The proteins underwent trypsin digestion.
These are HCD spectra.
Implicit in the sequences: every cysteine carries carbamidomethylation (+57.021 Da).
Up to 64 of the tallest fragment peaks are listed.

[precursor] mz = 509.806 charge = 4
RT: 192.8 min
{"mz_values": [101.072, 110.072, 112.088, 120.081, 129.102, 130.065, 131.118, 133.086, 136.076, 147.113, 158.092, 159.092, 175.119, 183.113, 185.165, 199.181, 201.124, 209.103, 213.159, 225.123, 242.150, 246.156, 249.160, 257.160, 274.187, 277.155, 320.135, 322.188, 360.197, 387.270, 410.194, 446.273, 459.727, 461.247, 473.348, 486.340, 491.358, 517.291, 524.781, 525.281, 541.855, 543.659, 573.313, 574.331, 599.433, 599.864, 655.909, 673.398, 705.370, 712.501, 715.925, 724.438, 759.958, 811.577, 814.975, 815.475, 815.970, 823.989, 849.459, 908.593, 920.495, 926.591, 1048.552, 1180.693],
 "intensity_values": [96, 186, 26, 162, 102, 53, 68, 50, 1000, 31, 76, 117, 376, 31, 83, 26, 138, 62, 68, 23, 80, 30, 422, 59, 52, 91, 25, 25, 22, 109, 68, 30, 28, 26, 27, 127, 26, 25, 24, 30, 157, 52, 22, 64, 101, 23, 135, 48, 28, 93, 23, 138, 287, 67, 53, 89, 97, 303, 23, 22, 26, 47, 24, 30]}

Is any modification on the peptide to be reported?
None.

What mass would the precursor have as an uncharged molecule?
The expression (m/z − 1.00728) × 4 evaluates to 2035.195 Da.

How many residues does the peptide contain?
Residues: 17.

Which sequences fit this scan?
- IYIQAHIDRDVLIVLVR (prob. 0.99)

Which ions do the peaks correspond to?
y1 175.119 | y2 274.187 | y3 387.270 | y4 486.340 | y6 712.501 | y7 811.577 | y8 926.591 | y9++ 541.855 | y11++ 655.909 | y12++ 724.438 | y13++ 759.958 | y14++ 823.989 | b2 277.155 | y1-NH3 158.092 | y2-NH3 257.160 | y8-H2O 908.593 | y10-NH3 1180.693 | y12-NH3++ 715.925 | y14-H2O++ 814.975 | y14-NH3++ 815.475 | a2 249.160 | int(VL-CO) 185.165 | int(AH) 209.103 | int(VL) 213.159 | int(IQ) 242.150 | int(AHI) 322.188 | imm. Q 101.072 | imm. H 110.072 | imm. R-NH3 112.088 | imm. Y 136.076 | y14-NH3++ isotope 815.970

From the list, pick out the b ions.
b2.